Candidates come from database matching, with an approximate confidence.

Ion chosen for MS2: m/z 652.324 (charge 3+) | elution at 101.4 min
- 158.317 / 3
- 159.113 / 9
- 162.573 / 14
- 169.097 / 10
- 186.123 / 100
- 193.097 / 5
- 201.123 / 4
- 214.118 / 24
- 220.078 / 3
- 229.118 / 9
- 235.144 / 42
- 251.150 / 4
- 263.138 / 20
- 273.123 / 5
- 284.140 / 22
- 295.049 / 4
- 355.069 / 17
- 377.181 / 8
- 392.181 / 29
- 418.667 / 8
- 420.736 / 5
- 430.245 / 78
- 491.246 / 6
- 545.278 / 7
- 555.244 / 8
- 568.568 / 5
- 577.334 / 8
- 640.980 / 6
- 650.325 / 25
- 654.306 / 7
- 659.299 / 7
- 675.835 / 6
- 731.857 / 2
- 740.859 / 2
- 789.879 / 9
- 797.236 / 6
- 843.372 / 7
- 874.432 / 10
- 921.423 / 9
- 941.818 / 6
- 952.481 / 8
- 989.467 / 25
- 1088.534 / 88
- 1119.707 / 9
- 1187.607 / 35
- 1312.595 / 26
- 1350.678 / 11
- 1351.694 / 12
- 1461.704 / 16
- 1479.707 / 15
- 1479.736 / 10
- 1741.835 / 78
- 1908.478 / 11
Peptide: NVYVEYVVDNSKDPWK (confidence 0.99)
Mods: none
Calculated monoisotopic mass: 1953.9472 Da
Observed mass: 1953.950 Da
Matched peaks: {"186.123": "a2", "201.123": "int(VE-CO)", "214.118": "b2", "229.118": "int(VE)", "235.144": "int(VY-CO)", "263.138": "int(VY)", "284.140": "int(PW)", "377.181": "b3", "392.181": "int(YVE)", "430.245": "y3", "491.246": "int(VYVE)", "545.278": "y4", "555.244": "int(YVEY)", "675.835": "y11++", "874.432": "y7", "989.467": "y8", "1088.534": "y9", "1187.607": "y10", "1350.678": "y11", "1461.704": "y12-H2O", "1479.707": "y12", "1741.835": "y14"}

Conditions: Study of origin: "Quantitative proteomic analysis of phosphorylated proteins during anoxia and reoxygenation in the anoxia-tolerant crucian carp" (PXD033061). The sample originates from Carassius carassius. Conditions of this sample: material: brain; extract: phosphopeptides (TiO2 enrichment). The digest was prepared with trypsin. The measurements were made on Q Exactive.